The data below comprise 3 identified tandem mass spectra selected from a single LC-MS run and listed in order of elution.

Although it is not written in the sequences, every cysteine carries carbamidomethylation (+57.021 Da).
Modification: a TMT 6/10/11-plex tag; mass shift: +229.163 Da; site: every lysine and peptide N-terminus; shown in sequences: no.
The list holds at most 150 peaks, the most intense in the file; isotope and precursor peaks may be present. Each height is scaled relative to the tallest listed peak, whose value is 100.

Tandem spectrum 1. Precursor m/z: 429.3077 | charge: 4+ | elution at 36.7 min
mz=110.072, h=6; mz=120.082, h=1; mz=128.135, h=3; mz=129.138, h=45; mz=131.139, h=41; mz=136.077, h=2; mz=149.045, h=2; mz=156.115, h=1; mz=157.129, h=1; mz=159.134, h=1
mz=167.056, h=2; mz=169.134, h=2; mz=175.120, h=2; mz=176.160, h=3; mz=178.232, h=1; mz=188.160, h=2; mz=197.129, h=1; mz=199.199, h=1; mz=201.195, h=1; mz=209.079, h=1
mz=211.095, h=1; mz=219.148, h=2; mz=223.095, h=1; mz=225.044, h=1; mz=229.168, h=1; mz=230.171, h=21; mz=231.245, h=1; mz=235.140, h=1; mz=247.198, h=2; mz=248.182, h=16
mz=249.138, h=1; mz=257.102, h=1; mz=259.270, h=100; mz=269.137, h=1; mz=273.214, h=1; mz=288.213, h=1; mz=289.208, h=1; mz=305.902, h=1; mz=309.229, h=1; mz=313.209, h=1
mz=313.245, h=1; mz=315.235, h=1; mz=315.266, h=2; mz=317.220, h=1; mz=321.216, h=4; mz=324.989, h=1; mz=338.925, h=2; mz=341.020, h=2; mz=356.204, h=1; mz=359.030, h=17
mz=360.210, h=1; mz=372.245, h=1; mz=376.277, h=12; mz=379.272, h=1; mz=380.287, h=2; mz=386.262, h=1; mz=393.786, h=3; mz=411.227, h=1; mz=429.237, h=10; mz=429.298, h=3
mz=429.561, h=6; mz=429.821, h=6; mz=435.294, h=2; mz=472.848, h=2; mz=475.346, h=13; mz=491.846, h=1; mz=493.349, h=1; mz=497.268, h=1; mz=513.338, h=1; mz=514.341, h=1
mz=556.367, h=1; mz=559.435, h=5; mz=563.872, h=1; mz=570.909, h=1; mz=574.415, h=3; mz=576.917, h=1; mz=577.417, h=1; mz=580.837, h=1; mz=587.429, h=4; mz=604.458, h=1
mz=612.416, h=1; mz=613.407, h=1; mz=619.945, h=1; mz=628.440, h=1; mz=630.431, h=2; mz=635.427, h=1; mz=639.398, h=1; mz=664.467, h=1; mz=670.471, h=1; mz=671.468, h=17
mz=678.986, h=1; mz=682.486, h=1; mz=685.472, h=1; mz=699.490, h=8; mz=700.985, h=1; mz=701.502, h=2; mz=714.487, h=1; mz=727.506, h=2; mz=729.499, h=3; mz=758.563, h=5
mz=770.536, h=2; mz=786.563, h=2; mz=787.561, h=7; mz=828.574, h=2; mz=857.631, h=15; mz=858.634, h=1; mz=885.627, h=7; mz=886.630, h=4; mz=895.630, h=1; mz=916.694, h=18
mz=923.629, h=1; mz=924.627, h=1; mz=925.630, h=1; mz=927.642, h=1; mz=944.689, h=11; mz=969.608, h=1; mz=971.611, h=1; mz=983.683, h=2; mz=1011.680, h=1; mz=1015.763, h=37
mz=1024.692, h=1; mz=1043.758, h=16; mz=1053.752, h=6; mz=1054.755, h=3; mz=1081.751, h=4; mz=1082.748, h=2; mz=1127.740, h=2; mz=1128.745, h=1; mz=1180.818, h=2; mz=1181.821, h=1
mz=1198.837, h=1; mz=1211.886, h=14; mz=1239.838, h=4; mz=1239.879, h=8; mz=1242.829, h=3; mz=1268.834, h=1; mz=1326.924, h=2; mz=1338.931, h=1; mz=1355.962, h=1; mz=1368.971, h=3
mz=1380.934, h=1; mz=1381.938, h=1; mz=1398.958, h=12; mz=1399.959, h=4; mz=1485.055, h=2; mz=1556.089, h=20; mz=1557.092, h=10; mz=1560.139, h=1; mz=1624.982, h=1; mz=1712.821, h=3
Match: KKVPVVK (prob. 99%)
Mass error: -2.0 ppm
What each peak is:
m/z 128.135: reporter
m/z 129.138: reporter
m/z 131.139: reporter
m/z 230.171: intact tag
m/z 376.277: y1
m/z 472.848: b2++
m/z 475.346: y2
m/z 559.435: a1
m/z 570.909: b4++
m/z 574.415: y3
m/z 587.429: b1
m/z 671.468: y4
m/z 770.536: y5
m/z 916.694: a2
m/z 944.689: b2
m/z 1015.763: a3
m/z 1043.758: b3
m/z 1211.886: a5
m/z 1239.879: b5

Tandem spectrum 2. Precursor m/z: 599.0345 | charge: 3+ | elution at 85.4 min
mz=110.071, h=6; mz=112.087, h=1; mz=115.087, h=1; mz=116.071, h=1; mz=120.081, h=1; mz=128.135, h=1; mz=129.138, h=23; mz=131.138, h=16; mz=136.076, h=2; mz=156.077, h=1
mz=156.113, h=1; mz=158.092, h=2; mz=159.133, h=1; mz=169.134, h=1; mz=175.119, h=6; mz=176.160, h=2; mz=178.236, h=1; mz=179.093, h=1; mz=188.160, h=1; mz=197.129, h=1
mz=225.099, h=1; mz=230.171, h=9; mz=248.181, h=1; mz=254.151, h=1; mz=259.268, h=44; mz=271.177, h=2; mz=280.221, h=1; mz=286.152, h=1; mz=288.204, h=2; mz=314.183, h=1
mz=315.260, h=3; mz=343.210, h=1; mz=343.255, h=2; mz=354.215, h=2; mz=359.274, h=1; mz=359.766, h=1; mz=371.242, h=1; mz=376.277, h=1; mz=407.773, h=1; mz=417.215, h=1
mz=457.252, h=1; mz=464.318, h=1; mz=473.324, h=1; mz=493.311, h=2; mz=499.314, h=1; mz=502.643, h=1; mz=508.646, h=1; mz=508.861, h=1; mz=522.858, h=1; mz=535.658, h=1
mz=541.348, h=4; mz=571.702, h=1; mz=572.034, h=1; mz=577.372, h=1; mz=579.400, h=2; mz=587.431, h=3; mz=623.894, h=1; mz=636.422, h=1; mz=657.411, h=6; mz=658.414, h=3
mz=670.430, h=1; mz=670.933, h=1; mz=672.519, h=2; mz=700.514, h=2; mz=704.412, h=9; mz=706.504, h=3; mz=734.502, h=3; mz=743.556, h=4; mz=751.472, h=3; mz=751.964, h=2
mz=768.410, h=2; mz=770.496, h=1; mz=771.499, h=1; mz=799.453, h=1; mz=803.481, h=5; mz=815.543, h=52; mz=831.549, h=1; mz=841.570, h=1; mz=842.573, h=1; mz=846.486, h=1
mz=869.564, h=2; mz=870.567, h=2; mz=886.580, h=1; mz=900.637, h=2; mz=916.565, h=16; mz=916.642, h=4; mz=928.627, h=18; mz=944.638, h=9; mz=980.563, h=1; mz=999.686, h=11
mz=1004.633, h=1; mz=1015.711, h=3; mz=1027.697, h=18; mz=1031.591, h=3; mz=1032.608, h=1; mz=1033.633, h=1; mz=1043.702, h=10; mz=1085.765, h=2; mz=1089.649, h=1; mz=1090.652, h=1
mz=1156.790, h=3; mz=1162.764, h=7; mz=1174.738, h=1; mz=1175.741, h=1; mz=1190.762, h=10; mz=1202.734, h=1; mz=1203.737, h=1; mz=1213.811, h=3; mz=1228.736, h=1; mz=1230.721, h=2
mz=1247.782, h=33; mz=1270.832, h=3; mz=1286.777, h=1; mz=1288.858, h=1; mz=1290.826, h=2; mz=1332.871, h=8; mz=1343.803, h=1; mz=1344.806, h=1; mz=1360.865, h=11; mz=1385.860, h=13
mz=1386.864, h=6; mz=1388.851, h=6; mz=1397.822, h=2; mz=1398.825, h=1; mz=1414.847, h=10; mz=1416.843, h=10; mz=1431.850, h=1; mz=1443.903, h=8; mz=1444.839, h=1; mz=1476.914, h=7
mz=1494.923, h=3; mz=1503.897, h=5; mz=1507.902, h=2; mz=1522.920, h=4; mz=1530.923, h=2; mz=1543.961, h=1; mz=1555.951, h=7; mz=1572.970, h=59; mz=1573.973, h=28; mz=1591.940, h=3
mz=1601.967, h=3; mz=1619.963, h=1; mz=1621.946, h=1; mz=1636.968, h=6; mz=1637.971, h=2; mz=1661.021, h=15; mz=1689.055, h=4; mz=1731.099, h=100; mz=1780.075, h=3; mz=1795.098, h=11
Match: LKDLVYGLM[Oxidation]LR (prob. 99%)
Mass error: -1.5 ppm
What each peak is:
m/z 112.087: imm(R-NH3)
m/z 128.135: reporter
m/z 129.138: reporter
m/z 131.138: reporter
m/z 136.076: imm(Y)
m/z 158.092: y1-NH3
m/z 175.119: y1
m/z 230.171: intact tag
m/z 271.177: y2-NH3
m/z 288.204: y2
m/z 315.260: a1
m/z 343.255: b1
m/z 371.242: y3-CH4SO
m/z 541.348: y5-CH4SO
m/z 672.519: a2
m/z 700.514: b2
m/z 704.412: y6-CH4SO
m/z 768.410: y6
m/z 803.481: y7-CH4SO
m/z 815.543: b3
m/z 900.637: a4
m/z 916.565: y8-CH4SO
m/z 928.627: b4
m/z 980.563: y8
m/z 1027.697: b5
m/z 1031.591: y9-CH4SO
m/z 1162.764: a6
m/z 1190.762: b6
m/z 1247.782: b7
m/z 1332.871: a8
m/z 1360.865: b8
m/z 1388.851: y10-CH4SO
m/z 1443.903: b9-CH4SO
m/z 1507.902: b9
m/z 1795.098: precursor

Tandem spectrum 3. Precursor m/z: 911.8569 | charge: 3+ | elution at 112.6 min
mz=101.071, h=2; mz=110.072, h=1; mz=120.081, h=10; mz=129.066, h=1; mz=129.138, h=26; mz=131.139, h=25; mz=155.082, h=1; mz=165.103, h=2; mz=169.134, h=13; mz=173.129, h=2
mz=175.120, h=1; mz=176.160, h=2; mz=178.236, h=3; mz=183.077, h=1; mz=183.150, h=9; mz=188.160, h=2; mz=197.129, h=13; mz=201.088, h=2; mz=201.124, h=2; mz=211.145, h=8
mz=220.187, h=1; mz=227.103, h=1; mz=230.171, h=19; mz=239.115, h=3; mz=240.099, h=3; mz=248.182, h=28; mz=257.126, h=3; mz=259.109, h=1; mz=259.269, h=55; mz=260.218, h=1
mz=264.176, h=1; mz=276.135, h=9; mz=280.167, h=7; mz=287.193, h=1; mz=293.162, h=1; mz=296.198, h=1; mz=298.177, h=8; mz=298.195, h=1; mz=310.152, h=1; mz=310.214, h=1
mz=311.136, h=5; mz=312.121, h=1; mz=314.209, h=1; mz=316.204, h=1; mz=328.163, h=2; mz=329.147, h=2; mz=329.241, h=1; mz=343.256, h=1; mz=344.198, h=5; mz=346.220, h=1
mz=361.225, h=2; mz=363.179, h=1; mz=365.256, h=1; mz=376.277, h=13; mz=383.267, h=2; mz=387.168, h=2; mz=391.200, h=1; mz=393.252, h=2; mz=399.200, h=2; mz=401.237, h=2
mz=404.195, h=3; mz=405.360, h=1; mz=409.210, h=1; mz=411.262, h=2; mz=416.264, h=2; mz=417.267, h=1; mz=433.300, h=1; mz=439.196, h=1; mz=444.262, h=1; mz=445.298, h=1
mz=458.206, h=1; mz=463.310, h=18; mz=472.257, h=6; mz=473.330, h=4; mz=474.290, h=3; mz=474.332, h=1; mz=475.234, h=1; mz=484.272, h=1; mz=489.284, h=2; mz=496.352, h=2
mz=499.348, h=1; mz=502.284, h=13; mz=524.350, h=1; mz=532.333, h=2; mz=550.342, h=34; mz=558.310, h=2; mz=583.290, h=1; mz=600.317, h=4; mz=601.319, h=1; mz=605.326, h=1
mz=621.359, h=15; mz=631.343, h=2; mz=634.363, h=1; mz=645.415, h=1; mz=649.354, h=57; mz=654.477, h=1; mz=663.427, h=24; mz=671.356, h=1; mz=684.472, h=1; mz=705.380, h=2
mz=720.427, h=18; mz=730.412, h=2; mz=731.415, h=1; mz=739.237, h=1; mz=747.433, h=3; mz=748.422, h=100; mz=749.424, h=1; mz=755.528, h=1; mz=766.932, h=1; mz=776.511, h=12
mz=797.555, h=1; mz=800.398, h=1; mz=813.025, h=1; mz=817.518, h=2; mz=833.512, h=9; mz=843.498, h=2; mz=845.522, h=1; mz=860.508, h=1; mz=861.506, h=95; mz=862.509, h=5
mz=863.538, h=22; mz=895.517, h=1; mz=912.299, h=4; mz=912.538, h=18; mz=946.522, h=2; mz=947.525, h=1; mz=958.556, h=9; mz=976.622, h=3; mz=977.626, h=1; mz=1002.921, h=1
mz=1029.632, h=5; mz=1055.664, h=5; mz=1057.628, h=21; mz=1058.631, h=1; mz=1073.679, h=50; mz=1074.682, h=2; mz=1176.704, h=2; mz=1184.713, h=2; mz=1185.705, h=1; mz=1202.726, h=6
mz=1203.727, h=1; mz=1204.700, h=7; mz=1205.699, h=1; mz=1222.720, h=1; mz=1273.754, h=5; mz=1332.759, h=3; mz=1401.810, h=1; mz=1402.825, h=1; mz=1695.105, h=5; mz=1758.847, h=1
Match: GGGTFVLPVFQQAEPLSLLSSK (prob. 99%)
Mass error: -1.1 ppm
What each peak is:
m/z 101.071: imm(Q)
m/z 120.081: imm(F)
m/z 129.138: reporter
m/z 131.139: reporter
m/z 169.134: internal PV-CO
m/z 173.129: internal LS-CO
m/z 183.077: internal AE-H2O
m/z 183.150: internal LP-CO
m/z 197.129: internal PV
m/z 201.088: internal AE
m/z 201.124: internal LS
m/z 211.145: internal LP
m/z 227.103: internal EP
m/z 230.171: intact tag
m/z 257.126: internal QQ
m/z 276.135: internal FQ
m/z 280.167: internal PLS-H2O
m/z 287.193: b1
m/z 296.198: internal LSL-H2O
m/z 298.177: internal PLS
m/z 310.214: internal VLP
m/z 311.136: internal QAE-H2O
m/z 314.209: internal LSL
m/z 328.163: internal QQA
m/z 329.147: internal QAE
m/z 344.198: internal PVF
m/z 376.277: y1
m/z 401.237: b3
m/z 404.195: internal FQQ
m/z 411.262: internal PLSL
m/z 445.298: y2-H2O
m/z 463.310: y2
m/z 472.257: internal PVFQ
m/z 474.290: a4
m/z 475.234: internal FQQA
m/z 484.272: b4-H2O
m/z 502.284: b4
m/z 524.350: internal PLSLL
m/z 532.333: y3-H2O
m/z 550.342: y3
m/z 600.317: internal PVFQQ
m/z 601.319: internal PVFQQ iso1
m/z 621.359: a5
m/z 631.343: b5-H2O
m/z 645.415: y4-H2O
m/z 649.354: b5
m/z 663.427: y4
m/z 671.356: internal PVFQQA
m/z 720.427: a6
m/z 730.412: b6-H2O
m/z 731.415: b6-H2O iso1
m/z 748.422: b6
m/z 749.424: b6 iso1
m/z 776.511: y5
m/z 833.512: a7
m/z 843.498: b7-H2O
m/z 861.506: b7
m/z 862.509: b7 iso1
m/z 863.538: y6
m/z 958.556: b8
m/z 976.622: y7
m/z 977.626: y7 iso1
m/z 1029.632: a9
m/z 1055.664: y8-H2O
m/z 1057.628: b9
m/z 1058.631: b9 iso1
m/z 1073.679: y8
m/z 1074.682: y8 iso1
m/z 1176.704: a10
m/z 1184.713: y9-H2O
m/z 1202.726: y9
m/z 1203.727: y9 iso1
m/z 1204.700: b10
m/z 1205.699: b10 iso1
m/z 1273.754: y10
m/z 1332.759: b11
m/z 1401.810: y11
m/z 1402.825: y11 iso1

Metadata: Source organism: Bacillus subtilis PY79. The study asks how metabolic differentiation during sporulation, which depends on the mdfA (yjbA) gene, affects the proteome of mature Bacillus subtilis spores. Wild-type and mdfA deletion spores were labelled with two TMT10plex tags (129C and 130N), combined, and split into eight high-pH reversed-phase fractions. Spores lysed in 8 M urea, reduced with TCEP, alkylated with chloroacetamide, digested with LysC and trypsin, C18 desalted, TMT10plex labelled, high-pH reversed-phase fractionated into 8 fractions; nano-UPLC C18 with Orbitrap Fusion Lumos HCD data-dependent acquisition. Conditions of this sample: strain: PY79; material: mature spores; extract: high pH reversed-phase peptide fraction; fraction: 8. Proteins were digested with trypsin.